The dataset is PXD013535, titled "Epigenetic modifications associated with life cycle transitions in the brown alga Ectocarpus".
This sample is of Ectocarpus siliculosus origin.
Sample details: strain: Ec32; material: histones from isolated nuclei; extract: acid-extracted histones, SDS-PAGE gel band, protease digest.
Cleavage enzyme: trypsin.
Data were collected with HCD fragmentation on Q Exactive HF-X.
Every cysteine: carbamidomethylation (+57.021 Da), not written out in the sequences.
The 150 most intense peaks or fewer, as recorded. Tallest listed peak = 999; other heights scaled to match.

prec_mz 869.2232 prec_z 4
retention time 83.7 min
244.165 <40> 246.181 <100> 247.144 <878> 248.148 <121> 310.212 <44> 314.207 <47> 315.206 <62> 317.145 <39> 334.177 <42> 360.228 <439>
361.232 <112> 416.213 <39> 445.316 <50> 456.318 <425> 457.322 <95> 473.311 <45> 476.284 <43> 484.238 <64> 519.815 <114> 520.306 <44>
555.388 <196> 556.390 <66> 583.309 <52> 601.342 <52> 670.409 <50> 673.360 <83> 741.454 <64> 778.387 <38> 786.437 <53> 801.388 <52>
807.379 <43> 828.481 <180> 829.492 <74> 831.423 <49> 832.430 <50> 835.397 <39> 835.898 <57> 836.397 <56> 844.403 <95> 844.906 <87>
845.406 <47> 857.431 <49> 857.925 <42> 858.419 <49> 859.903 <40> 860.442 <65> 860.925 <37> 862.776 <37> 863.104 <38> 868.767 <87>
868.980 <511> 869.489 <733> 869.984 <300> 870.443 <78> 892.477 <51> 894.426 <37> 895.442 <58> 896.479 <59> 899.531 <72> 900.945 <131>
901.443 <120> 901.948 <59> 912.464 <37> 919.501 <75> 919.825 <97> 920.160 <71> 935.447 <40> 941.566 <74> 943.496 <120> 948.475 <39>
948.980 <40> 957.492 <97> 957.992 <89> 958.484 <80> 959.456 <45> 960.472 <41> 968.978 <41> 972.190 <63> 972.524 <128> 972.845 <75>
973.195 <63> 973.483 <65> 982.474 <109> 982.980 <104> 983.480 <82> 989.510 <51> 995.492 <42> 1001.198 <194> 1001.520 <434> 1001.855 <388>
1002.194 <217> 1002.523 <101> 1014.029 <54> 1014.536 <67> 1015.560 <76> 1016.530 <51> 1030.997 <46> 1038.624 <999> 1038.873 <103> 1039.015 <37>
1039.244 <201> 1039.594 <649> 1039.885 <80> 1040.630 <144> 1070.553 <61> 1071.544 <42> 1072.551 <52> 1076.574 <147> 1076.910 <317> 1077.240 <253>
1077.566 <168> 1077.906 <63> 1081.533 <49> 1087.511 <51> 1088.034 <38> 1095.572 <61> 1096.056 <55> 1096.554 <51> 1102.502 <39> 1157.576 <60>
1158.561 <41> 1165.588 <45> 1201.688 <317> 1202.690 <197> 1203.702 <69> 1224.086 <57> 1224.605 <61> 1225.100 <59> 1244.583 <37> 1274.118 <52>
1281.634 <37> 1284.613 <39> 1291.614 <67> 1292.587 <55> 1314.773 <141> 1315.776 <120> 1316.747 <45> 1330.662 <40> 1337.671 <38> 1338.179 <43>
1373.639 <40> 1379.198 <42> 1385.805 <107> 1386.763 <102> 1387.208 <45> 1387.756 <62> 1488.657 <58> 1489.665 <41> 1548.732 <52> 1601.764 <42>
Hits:
* FVLLSSAAVTRPNWSSEDKALYPLSADVPIVK	99%
Formula: C160H253N39O47
Theoretical neutral mass: 3472.8606 Da
Precursor mass error: +0.9 ppm
Matched intensity: 43%
Measured neutral mass: 3472.864 Da
Residues the ladder does not order: F1-V2, S6-A7, A8-V9, T10-K19, P29-I30, V31-K32
Peak assignments: y2 (246.181); b2 (247.144); b2 13C (248.148); int VPI (310.212); int LLS (314.207); int SSAA (317.145); b3 (360.228); b3 13C (361.232); a4 (445.316); y4 (456.318); y4 13C (457.322); b4 (473.311); int KALY (476.284); int PLSAD (484.238); y10++ (519.815); y5 (555.388); y5 13C (556.390); int PLSADV (583.309); y11++ (601.342); y6 (670.409); y7 (741.454); y8 (828.481); y8 13C (829.492); y23+++ (862.776); y23+++ 13C (863.104); y25+++ (919.501); y9 (941.566); y27+++ (972.190); y27+++ 13C (972.524); y28+++ (1001.198); y10 (1038.624); y29+++ (1038.873); b20-H2O++ (1071.544); y30+++ (1076.574); b30+++ (1076.910); b30+++ 13C (1077.240); b30+++ 13C2 (1077.566); b30+++ 13C3 (1077.906); y11 (1201.688); y11 13C (1202.690); y11 13C2 (1203.702); y12 (1314.773); y12 13C (1315.776); y13 (1385.805)